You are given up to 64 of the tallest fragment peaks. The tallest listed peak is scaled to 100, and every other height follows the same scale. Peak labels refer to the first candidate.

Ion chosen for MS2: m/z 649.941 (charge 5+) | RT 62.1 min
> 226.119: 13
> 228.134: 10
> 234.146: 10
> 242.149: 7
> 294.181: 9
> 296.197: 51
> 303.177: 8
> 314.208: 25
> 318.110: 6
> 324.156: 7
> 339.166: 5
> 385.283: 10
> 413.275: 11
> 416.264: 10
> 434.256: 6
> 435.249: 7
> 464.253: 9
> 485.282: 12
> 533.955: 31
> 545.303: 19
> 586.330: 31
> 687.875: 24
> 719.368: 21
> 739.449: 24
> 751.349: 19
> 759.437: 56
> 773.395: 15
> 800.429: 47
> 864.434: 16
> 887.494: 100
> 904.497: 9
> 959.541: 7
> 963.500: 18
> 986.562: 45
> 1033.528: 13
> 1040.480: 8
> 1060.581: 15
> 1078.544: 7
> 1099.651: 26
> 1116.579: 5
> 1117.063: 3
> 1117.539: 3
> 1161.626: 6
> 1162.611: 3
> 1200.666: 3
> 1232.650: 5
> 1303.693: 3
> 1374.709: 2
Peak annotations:
- 434.256: y3
- 904.497: y7
- 1033.528: y8
- 1161.626: y9
- 1232.650: y10
- 1303.693: y11
- 687.875: y12^2+
- 800.429: y14^2+
- 533.955: y14^3+
- 228.134: b2
- 751.349: b7
- 864.434: b8
- 963.500: b9
- 773.395: b14^2+
- 1162.611: b22-H2O^2+
- 324.156: internal-PPE
Candidates, best first: {"INHSNNAIVKPPEMTPQAAAKELEEVMKR": "90%"}
Elemental formula: C139H233N41O44S2
Calculated monoisotopic mass: 3244.6697 Da
Intensity explained: 29%
Backbone bonds with an ion: 13 of 28
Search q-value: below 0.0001
From protein: Splicing regulatory glutamine/lysine-rich protein 1 (Srek1, Q8BZX4)
Position in protein: 140-168
Organism: Mus musculus

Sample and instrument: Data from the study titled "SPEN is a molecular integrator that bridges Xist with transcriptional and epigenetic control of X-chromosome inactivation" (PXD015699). This sample is of Mus musculus origin. Proteins were proteolysed with trypsin. Mass spectrometer Q Exactive HF-X, fragmentation HCD.